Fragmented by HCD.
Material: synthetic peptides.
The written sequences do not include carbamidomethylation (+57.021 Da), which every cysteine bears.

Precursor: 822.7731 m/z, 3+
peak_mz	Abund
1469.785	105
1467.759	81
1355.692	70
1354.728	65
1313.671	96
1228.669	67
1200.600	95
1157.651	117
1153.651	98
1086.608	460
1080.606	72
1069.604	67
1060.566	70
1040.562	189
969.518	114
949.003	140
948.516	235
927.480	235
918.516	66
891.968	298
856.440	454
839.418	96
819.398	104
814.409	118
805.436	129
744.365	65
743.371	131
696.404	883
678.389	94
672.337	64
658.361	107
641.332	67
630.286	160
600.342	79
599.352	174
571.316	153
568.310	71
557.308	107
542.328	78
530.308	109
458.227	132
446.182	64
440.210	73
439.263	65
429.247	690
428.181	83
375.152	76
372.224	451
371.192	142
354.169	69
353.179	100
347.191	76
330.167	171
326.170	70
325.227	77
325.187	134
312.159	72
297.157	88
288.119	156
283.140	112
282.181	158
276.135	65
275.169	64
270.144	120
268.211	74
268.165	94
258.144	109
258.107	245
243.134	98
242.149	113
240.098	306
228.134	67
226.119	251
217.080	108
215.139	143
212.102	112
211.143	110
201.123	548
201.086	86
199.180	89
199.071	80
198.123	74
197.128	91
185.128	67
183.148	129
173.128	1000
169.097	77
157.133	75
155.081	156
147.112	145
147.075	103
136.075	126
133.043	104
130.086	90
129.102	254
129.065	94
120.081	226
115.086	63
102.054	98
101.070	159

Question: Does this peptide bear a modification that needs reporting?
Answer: Negative.

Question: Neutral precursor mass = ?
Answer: First m/z − 1.00728, then × 3: 2465.297 Da.

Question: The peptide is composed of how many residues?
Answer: 23 residues.

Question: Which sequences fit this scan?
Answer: SLEQLIAASREDLALCPGLGPQK
Confidence: secure

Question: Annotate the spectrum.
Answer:
m/z 101.070: imm Q
m/z 102.054: imm E
m/z 129.102: y1-H2O+
m/z 130.086: y1-NH3+
m/z 133.043: imm C(cam)
m/z 147.112: y1+
m/z 155.081: internal PG
m/z 157.133: internal IA-CO
m/z 173.128: a2+
m/z 185.128: internal IA
m/z 198.123: internal PQ-CO
m/z 201.123: b2+
m/z 215.139: internal LE-CO
m/z 226.119: internal PQ
m/z 228.134: internal GLG
m/z 240.098: internal EQ-H2O
m/z 242.149: internal QL
m/z 243.134: internal LE
m/z 258.107: internal EQ
m/z 258.144: y2-NH3+
m/z 268.165: internal PGL
m/z 275.169: y2+
m/z 283.140: internal GPQ
m/z 312.159: b3-H2O+
m/z 325.187: internal PGLG
m/z 330.167: b3+
m/z 371.192: internal LEQ
m/z 372.224: y3+
m/z 429.247: y4+
m/z 440.210: b4-H2O+
m/z 458.227: b4+
m/z 542.328: y5+
m/z 571.316: b5+
m/z 599.352: y6+
m/z 696.404: y7+
m/z 839.418: y8-NH3+
m/z 856.440: y8+
m/z 891.968: y17++
m/z 948.516: y18++
m/z 969.518: y9+
m/z 1040.562: y10+
m/z 1060.566: y20-NH3++
m/z 1069.604: b10+
m/z 1153.651: y11+
m/z 1313.671: b12+

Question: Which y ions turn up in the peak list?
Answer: y1, y2, y3, y4, y5, y6, y7, y8, y9, y10, y11, y17 and y18.

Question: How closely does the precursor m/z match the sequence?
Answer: Calculated m/z 822.7722 implies an error of +1.1 ppm.